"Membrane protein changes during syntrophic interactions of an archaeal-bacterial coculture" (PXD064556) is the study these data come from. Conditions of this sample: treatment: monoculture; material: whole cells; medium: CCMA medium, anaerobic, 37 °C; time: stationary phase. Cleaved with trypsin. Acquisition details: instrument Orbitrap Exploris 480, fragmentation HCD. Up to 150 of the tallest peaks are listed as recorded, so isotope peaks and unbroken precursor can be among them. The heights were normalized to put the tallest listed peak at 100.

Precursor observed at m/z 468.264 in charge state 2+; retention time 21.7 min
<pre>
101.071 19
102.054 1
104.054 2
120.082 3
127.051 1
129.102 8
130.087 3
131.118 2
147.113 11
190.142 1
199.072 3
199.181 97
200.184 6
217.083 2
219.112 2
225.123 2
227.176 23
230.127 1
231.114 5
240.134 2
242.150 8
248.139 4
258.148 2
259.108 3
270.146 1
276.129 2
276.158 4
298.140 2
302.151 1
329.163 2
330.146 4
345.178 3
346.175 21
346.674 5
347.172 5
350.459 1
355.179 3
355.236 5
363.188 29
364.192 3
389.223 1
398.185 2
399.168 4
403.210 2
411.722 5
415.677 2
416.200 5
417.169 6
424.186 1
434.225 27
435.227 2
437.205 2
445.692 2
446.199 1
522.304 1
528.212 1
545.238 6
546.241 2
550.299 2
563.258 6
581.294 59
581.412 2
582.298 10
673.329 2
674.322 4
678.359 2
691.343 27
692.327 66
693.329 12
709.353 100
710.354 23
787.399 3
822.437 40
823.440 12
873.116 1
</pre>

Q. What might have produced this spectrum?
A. LLQFASEK
Confidence in the match: 99%

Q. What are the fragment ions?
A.
- 101.071: imm(Q)
- 102.054: imm(E)
- 120.082: imm(F)
- 129.102: y1-H2O
- 130.087: y1-NH3
- 147.113: y1
- 199.072: internal-SE-H2O
- 199.181: a2
- 200.184: a2 isotope
- 217.083: internal-SE
- 219.112: internal-FA
- 227.176: b2
- 242.150: internal-LQ
- 258.148: y2-H2O
- 276.158: y2
- 345.178: y3-H2O
- 346.175: y6-H2O++
- 346.674: y6-H2O++ isotope
- 347.172: internal-QFA
- 355.179: y6++
- 355.236: b3
- 363.188: y3
- 364.192: y3 isotope
- 403.210: y7-NH3++
- 411.722: y7++
- 434.225: y4
- 435.227: y4 isotope
- 581.294: y5
- 582.298: y5 isotope
- 691.343: y6-H2O
- 692.327: y6-NH3
- 693.329: y6-NH3 isotope
- 709.353: y6
- 710.354: y6 isotope
- 822.437: y7
- 823.440: y7 isotope

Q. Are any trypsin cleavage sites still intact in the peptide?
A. None present.

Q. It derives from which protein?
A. Translation initiation factor 2 subunit alpha (aIF2 alpha, Q6LWK2, Methanococcus maripaludis), residues 103 to 110.

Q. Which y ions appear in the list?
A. y1, y2, y3, y4, y5, y6 and y7.

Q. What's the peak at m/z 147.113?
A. What appears at m/z 147.113 is y1, namely the last residue (K), charge 1+.